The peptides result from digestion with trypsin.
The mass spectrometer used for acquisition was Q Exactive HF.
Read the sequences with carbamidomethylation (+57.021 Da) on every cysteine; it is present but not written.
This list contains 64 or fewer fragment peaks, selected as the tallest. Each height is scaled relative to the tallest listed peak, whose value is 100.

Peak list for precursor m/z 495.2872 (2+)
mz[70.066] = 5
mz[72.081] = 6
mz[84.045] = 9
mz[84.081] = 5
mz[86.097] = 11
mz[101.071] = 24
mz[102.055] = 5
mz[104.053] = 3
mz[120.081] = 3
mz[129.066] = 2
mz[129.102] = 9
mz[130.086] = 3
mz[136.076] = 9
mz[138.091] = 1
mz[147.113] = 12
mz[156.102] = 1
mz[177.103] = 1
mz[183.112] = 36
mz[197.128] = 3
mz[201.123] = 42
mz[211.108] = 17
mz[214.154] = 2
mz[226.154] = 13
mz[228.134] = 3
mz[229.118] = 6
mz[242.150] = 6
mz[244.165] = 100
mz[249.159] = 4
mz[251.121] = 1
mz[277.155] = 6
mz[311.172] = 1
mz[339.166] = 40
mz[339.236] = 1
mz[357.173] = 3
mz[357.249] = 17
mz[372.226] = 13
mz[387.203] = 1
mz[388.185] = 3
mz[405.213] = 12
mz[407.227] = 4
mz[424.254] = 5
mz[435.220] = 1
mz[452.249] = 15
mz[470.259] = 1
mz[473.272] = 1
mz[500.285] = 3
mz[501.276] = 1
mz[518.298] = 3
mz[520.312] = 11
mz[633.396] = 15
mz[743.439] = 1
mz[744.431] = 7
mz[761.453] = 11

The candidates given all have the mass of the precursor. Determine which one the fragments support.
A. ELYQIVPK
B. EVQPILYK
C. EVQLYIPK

Option C: EVQLYIPK.

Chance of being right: 0.99
Fragment matches: Imm-P at 70.066; Imm-V at 72.081; Imm-E-H2O at 84.045; Imm-K-NH3 at 84.081; Imm-L/I at 86.097; Imm-Q at 101.071; a1 at 102.055; y1-H2O at 129.102; y1-NH3 at 130.086; Imm-Y at 136.076; y1 at 147.113; a2 at 201.123; b2-H2O at 211.108; internal QL-CO at 214.154; y2-H2O at 226.154; internal VQ at 228.134; b2 at 229.118; internal QL at 242.150; y2 at 244.165; internal LY-CO at 249.159; internal LY at 277.155; b3-H2O at 339.166; y3-H2O at 339.236; b3 at 357.173; y3 at 357.249; internal QLY at 405.213; b4-H2O at 452.249; b4 at 470.259; internal QLYI at 518.298; y4 at 520.312; y5 at 633.396; y6-NH3 at 744.431; y6 at 761.453